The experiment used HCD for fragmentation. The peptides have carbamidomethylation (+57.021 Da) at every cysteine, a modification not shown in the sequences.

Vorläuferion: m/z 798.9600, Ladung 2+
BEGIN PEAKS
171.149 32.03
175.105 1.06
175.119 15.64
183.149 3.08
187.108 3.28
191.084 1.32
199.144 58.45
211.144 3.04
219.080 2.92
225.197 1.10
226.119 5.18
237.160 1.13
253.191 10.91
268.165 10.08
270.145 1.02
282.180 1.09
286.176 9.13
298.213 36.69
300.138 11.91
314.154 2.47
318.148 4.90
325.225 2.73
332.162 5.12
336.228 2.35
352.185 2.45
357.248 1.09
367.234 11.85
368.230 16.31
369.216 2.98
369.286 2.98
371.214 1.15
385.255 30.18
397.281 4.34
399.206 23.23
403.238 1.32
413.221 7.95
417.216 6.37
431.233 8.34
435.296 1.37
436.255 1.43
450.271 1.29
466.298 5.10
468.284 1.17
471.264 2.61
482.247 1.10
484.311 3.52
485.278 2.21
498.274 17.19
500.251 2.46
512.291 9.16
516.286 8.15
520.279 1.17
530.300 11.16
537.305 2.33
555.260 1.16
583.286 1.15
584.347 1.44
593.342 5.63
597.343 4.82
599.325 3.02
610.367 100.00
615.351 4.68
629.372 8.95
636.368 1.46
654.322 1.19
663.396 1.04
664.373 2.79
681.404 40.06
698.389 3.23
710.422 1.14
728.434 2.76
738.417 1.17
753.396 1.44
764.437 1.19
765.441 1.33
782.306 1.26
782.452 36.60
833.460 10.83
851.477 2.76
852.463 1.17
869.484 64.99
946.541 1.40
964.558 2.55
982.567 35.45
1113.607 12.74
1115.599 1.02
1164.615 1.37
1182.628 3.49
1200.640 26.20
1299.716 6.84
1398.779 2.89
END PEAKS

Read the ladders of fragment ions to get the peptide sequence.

Since the precursor at m/z 798.9600 has charge 2+, its neutral mass is 1595.905 Da.

With water plus a proton (19.018) as the starting point, the y ladder from the C-terminus reads:
y1 175.119: +156.101 = R
y3 385.255: +210.136 = a gap, perhaps L/I + P
y5 610.367: +225.112 = a gap, perhaps P + Q
y6 681.404: +71.037 = A
y7 782.452: +101.048 = T
y8 869.484: +87.032 = S
y9 982.567: +113.083 = L/I
y10 1113.607: +131.040 = M
y11 1200.640: +87.033 = S
y12 1299.716: +99.076 = V
y13 1398.779: +99.063 = V
End of the y ladder to MH+: 198.13 = a gap consistent with V + V

b-ion series, N-terminus onward, starting at 1.007 (a proton):
b2 199.144: +198.137 = a gap consistent with V + V
b3 298.213: +99.069 = V
b4 397.281: +99.068 = V
b5 484.311: +87.030 = S
b6 615.351: +131.040 = M
b7 728.434: +113.083 = L/I

Together the steps give {198.137}VVSMLSTA{225.112}{210.136}R, with each open stretch written as its mass. L stands for leucine or isoleucine, which have the same mass.

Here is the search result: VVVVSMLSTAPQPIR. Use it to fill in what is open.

198.137 = VV (calculated 198.137)
225.112 = PQ (calculated 225.111)
210.136 = PI (calculated 210.137)
Its calculated mass is 1595.907 Da, and the precursor gives 1595.905.

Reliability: confident, 99%
Peaks accounted for:
ion	m/z
y1	175.12
y3	385.26
y5	610.37
y6	681.40
y7	782.45
y8	869.48
y9	982.57
y10	1113.61
y11	1200.64
y12	1299.72
y13	1398.78
b2	199.14
b3	298.21
b4	397.28
b5	484.31
b6	615.35
b7	728.43
y3-17	368.23
y5-17	593.34
y6-17	664.37
y7-18	764.44
y8-18	851.48
y8-17	852.46
y9-18	964.56
y11-18	1182.63
b5-18	466.30
b6-18	597.34
b7-18	710.42
a2	171.15
a4	369.29
internal PI-28	183.15
internal VS	187.11
internal SM-28	191.08
internal PI	211.14
internal SM	219.08
internal PQ	226.12
internal VVS-18	268.17
internal TAP	270.15
internal VVS	286.18
internal VSM-18	300.14
internal SML-18	314.15
internal VSM	318.15
internal SML	332.16
internal VVSM	417.22
internal VSML	431.23
internal PQPI	436.26